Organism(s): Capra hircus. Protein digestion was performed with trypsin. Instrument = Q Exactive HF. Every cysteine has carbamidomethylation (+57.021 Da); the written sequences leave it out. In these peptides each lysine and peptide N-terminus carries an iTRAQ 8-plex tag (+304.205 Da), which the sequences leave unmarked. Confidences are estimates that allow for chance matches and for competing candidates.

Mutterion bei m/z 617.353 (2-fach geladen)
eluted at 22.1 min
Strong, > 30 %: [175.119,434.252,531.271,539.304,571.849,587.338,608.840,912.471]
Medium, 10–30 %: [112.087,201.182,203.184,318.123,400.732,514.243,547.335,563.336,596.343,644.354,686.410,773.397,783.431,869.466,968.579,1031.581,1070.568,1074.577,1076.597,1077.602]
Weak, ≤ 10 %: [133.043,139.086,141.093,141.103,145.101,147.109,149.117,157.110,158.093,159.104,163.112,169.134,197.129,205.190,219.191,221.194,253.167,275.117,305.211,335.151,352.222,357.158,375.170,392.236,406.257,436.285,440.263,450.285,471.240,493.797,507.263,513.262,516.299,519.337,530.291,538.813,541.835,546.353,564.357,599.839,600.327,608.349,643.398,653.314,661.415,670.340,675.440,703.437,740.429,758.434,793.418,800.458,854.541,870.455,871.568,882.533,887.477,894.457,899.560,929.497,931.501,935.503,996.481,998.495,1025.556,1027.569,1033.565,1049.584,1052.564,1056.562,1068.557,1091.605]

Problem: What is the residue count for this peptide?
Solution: Residues: 7.

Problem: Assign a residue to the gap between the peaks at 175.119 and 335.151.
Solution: The gap is 160.032, which matches cysteine (C) with carbamidomethylation, residue mass 160.031.

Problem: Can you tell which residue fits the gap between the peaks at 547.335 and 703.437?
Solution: The match is arginine (R): gap 156.102, residue mass 156.101.

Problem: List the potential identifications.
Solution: EIRPVCR (confidence 85%); else something unlisted (confidence 15%)

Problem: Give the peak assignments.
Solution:
175.119 → y1
335.151 → y2
531.271 → y4
800.458 → y6
400.732 → y6++
434.252 → b1
547.335 → b2
703.437 → b3
899.560 → b5
450.285 → b5++
157.110 → y1-H2O
158.093 → y1-NH3
318.123 → y2-NH3
513.262 → y4-H2O
514.243 → y4-NH3
670.340 → y5-NH3
783.431 → y6-NH3
686.410 → b3-NH3
392.236 → b4-NH3++
882.533 → b5-NH3
406.257 → a1
519.337 → a2
675.440 → a3
871.568 → a5
608.349 → precursor-H2O++
608.840 → precursor-NH3++
169.134 → int. PV-CO
197.129 → int. PV
357.158 → int. PVC
112.087 → R-NH3 immonium
133.043 → C(cam) immonium
305.211 → intact tag

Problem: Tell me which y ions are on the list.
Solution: y1, y2, y4 and y6.